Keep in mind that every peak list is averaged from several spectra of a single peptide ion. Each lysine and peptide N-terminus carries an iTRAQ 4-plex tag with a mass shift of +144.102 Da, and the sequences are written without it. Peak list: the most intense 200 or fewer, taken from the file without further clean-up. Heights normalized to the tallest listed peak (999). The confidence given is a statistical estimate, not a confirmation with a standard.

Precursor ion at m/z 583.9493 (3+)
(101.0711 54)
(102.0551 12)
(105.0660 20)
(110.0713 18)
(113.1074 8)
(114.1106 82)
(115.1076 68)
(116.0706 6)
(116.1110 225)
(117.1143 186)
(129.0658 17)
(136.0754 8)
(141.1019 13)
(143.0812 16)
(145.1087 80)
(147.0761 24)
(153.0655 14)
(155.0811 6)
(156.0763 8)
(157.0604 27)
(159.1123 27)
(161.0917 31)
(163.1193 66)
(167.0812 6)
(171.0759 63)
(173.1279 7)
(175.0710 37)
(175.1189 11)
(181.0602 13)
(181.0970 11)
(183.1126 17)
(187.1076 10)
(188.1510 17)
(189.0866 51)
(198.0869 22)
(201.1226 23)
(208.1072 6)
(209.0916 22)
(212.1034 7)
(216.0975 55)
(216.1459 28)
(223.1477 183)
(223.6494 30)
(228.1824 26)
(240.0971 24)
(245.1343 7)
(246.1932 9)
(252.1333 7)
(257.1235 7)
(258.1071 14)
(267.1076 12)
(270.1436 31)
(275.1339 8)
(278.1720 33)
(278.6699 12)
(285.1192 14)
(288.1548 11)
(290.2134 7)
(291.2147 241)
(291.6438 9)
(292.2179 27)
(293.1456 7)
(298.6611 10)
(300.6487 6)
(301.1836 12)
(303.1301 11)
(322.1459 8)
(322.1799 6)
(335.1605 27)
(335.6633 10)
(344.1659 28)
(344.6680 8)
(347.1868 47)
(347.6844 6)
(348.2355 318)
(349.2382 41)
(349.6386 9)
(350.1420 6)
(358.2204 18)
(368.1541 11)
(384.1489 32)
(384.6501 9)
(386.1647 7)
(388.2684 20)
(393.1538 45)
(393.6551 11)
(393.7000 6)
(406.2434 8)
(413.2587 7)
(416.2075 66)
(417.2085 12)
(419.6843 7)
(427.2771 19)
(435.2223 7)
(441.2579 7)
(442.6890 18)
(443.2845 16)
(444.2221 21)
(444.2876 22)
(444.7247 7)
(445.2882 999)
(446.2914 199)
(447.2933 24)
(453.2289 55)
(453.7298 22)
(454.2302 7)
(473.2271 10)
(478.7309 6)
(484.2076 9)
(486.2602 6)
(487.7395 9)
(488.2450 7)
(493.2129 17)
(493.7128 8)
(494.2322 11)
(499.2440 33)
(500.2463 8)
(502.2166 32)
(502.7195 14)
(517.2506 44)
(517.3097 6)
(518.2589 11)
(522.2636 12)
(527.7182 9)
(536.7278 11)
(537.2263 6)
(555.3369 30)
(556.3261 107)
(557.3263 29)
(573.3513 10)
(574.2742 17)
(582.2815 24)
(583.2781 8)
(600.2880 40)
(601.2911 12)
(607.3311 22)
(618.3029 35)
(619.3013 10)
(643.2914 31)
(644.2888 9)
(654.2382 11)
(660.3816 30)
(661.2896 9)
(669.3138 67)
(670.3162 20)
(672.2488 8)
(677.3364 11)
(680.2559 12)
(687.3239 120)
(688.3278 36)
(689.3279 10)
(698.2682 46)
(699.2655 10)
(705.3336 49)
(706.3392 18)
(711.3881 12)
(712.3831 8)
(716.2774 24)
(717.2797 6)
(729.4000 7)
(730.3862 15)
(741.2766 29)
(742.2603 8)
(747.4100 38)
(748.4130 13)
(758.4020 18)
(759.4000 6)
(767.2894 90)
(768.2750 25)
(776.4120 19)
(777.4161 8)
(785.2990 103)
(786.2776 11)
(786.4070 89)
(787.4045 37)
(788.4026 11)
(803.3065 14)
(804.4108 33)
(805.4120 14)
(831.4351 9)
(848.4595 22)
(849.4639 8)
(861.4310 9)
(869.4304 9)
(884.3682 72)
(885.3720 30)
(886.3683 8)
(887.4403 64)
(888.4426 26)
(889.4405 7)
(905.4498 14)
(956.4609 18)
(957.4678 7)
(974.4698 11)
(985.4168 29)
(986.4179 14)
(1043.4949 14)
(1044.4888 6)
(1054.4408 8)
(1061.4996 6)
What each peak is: 291.2147 y1, 348.2355 y2, 445.2882 y3, 223.1477 y3^2, 573.3513 y4, 660.3816 y5, 747.4100 y6, 848.4595 y7, 216.1459 b1, 347.1868 b2, 716.2774 b5, 803.3065 b6, 427.2771 y3-H2O, 555.3369 y4-H2O, 556.3261 y4-NH3, 322.1799 y5-NH3^2, 729.4000 y6-H2O, 730.3862 y6-NH3, 831.4351 y7-NH3, 416.2075 b3-H3PO4, 517.2506 b4-H3PO4, 618.3029 b5-H3PO4, 698.2682 b5-H2O, 705.3336 b6-H3PO4, 785.2990 b6-H2O, 804.4108 b7-H3PO4, 884.3682 b7-H2O, 905.4498 b8-H3PO4, 985.4168 b8-H2O, 188.1510 a1, 147.0761 int(SS-CO), 155.0811 int(PG), 157.0604 int(SS-H2O), 159.1123 int(SV-CO), 161.0917 int(TS-CO), 171.0759 int(TS-H2O), 173.1279 int(VT-CO), 175.0710 int(SS), 183.1126 int(VT-H2O), 187.1076 int(SV), 189.0866 int(TS), 198.0869 int(SQ-H2O), 201.1226 int(VT), 216.0975 int(SQ), 270.1436 int(TSV-H2O), 285.1192 int(SSQ-H2O), 288.1548 int(TSV), 303.1301 int(SSQ), 101.0711 Imm-Q, 145.1087 intact tag, 114.1106 tag reporter, 115.1076 tag reporter, 116.1110 tag reporter, 117.1143 tag reporter, 223.6494 y3^2 isotope, 292.2179 y1 isotope, 349.2382 y2 isotope, 417.2085 b3-H3PO4 isotope, 446.2914 y3 isotope, 447.2933 y3 2nd isotope, 518.2589 b4-H3PO4 isotope, 557.3263 y4-NH3 isotope, 619.3013 b5-H3PO4 isotope, 699.2655 b5-H2O isotope, 706.3392 b6-H3PO4 isotope, 717.2797 b5 isotope, 748.4130 y6 isotope, 805.4120 b7-H3PO4 isotope, 849.4639 y7 isotope, 885.3720 b7-H2O isotope, 886.3683 b7-H2O 2nd isotope, 986.4179 b8-H2O isotope
Best hit: AMS(+79.97)TTSVTSSQPGK [high]
Modifications: phosphorylation on S3; Intensity explained: 66%

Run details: Material from Mus musculus was analysed. MS/MS fragmentation: HCD.